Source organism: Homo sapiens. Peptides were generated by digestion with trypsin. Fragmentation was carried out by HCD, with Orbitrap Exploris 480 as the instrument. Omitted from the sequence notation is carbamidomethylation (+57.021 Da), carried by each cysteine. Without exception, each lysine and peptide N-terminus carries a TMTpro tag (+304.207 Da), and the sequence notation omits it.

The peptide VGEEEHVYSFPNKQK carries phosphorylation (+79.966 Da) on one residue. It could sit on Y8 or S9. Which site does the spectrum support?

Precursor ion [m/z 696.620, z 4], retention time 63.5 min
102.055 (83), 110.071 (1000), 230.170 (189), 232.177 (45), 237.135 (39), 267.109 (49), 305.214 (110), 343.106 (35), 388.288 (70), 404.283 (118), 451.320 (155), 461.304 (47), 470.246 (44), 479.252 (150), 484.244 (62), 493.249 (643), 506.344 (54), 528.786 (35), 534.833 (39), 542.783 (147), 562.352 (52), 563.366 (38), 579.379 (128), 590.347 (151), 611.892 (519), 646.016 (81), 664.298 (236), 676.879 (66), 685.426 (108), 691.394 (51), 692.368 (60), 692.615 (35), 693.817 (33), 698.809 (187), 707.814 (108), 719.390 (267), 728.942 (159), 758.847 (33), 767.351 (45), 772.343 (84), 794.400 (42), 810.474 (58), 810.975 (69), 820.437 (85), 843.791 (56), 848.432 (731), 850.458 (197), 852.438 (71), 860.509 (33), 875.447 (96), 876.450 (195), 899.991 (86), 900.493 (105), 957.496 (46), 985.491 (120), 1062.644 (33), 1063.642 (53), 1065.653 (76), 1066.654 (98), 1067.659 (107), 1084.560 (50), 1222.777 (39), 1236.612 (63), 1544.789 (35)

Evidence: b8^2 at 664.298 and y7^2 at 728.942. Fits Y8. Does not fit S9. Position of the modification: Y8. Written out: VGEEEHVY(ph)SFPNKQK.

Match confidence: almost certain, 99%
Marked peaks: {"imm E": 102.055, "imm H": 110.071, "internal HV": 237.135, "internal EH": 267.109, "cleaved tag": 305.214, "internal VY(ph)": 343.106, "b1": 404.283, "y1": 451.320, "b2": 461.304, "b6-H2O^2": 484.244, "b6^2": 493.249, "y3^2": 506.344, "b7^2": 542.783, "a3": 562.352, "y4^2": 563.366, "y2": 579.379, "b3": 590.347, "y5^2": 611.892, "y10^3": 646.016, "b8^2": 664.298, "y6^2": 685.426, "a4": 691.394, "prec-NH3^4": 692.368, "prec-NH3^4 M+1": 692.615, "b9-H2O^2": 698.809, "b9^2": 707.814, "b4": 719.390, "y7^2": 728.942, "b10-H2O^2": 772.343, "a5": 820.437, "b5": 848.432, "y8^2": 850.458, "y9^2": 899.991, "y9^2 M+1": 900.493, "a6": 957.496, "b6": 985.491, "b7": 1084.560, "y5": 1222.777}